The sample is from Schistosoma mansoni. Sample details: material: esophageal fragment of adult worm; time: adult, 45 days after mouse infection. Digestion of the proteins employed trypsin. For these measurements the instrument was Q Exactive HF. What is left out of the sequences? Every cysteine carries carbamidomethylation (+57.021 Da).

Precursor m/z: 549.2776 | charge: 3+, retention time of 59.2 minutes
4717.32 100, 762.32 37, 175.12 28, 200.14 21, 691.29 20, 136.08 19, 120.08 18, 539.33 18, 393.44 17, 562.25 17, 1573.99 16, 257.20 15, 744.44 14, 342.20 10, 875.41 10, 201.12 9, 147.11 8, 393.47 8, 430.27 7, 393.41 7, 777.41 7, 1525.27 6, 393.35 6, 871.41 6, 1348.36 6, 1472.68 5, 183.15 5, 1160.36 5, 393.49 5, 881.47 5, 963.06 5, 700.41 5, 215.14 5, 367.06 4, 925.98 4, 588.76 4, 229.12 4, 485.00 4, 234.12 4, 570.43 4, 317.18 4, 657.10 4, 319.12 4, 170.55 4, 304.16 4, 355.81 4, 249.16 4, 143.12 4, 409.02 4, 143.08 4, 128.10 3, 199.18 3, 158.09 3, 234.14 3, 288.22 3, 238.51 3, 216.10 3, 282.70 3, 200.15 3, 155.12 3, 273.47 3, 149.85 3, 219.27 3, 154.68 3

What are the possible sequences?
IDLLTSQLAEEEER (prob. 0.99)

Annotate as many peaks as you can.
{"y1-NH3": 158.09, "y1": 175.12, "a2": 201.12, "b2": 229.12, "y2": 304.16, "b3": 342.20, "y4": 562.25, "y5": 691.29, "y6": 762.32, "y7": 875.41}

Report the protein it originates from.
Paramyosin (A0A3Q0KFC9), residues 1013 to 1026; the same sequence is also encoded elsewhere (other genes: 1).